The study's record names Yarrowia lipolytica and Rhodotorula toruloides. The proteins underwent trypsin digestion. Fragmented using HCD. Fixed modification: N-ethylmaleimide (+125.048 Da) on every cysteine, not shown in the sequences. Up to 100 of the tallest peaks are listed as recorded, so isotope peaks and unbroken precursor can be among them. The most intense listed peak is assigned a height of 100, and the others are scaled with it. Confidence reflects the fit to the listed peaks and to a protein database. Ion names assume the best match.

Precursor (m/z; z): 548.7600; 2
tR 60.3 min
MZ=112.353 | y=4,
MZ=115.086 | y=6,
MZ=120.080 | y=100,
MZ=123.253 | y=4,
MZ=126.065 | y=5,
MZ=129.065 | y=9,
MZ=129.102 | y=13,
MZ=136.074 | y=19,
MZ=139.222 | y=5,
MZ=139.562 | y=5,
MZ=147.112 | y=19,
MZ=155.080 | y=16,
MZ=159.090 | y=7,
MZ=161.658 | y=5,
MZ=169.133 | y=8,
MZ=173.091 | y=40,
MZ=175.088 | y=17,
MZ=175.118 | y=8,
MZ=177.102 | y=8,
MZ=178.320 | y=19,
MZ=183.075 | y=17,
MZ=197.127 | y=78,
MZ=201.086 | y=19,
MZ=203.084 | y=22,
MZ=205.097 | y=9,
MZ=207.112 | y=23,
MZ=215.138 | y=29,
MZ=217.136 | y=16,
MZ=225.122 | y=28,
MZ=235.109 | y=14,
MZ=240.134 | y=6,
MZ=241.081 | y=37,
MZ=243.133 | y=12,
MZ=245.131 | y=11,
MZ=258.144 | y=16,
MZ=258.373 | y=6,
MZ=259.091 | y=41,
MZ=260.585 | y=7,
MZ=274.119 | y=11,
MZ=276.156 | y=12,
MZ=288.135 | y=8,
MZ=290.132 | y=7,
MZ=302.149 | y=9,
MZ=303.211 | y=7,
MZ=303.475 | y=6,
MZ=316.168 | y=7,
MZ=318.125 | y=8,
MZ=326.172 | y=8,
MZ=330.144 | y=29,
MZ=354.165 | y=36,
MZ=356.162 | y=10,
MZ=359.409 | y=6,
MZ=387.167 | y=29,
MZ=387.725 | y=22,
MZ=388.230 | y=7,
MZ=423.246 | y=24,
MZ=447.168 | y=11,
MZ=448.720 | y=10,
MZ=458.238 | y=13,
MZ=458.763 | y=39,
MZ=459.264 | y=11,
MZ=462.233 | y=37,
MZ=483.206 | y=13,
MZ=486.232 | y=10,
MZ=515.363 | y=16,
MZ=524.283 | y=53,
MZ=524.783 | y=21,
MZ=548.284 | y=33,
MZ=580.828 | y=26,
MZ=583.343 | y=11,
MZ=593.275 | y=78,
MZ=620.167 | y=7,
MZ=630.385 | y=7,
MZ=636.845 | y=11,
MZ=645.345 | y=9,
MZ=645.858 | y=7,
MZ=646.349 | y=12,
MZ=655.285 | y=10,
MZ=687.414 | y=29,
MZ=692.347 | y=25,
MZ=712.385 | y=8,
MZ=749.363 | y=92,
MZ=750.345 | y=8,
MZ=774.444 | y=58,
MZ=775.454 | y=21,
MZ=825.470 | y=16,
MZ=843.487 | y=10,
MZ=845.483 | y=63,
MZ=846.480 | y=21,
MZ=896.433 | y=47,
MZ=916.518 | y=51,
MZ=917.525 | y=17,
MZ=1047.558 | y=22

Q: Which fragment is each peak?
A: 147.11 (y1 +K); 276.16 (y2 +E); 462.23 (y3 +W); 593.28 (y4 +M); 692.35 (y5 +V); 749.36 (y6 +G); 896.43 (y7 +F); 448.72 (y7^2); 201.09 (b2 +EA); 129.10 (y1-H2O); 258.14 (y2-H2O); 288.14 (y4-H2O^2); 183.08 (b2-H2O); 330.14 (b3-H2O); 387.17 (b4-H2O); 486.23 (b5-H2O); 173.09 (a2); 447.17 (internal MWE); 120.08 (imm(F)); 159.09 (imm(W))

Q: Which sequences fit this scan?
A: EAFGVMWEK
Conf.: 99%
Not ruled out: none

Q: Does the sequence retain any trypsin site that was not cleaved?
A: The peptide contains none.

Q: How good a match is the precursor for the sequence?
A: Calculated m/z 548.7602 implies an error of -0.4 ppm.